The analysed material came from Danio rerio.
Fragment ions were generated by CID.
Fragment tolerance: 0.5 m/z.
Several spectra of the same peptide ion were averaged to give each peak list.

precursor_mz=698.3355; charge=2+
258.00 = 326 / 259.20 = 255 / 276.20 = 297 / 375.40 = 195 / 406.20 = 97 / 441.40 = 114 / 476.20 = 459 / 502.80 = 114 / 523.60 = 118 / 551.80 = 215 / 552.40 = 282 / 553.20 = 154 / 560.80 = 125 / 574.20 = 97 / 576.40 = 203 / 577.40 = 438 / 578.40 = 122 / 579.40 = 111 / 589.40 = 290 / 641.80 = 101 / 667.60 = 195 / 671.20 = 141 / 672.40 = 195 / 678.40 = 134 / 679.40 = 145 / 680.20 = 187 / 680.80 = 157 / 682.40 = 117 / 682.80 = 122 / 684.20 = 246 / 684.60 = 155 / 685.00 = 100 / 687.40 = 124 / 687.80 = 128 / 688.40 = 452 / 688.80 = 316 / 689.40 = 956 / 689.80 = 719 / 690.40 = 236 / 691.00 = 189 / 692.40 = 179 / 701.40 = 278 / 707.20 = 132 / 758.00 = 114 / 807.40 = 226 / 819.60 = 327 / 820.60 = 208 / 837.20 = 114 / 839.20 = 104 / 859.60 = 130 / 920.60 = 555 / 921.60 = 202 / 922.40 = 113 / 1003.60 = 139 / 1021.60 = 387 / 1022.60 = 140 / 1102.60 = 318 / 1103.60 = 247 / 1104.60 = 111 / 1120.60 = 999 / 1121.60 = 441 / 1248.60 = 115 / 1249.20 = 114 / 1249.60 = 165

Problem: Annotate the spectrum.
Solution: y2 276.20, y3 375.40, y4 476.20, y5 589.40, y7 819.60, b5 577.40, b6 678.40, b7 807.40, b8 920.60, b9 1021.60, b10 1120.60, b11 1248.60, y6-NH3 701.40, b9-H2O 1003.60, b10-H2O 1102.60, precursor-H2O^2+ 689.40, b5 isotope 578.40, y7 isotope 820.60, b8 isotope 921.60, b9 isotope 1022.60, b10 isotope 1121.60

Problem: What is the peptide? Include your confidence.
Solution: QVYGETELTVQE (almost certain, 99%)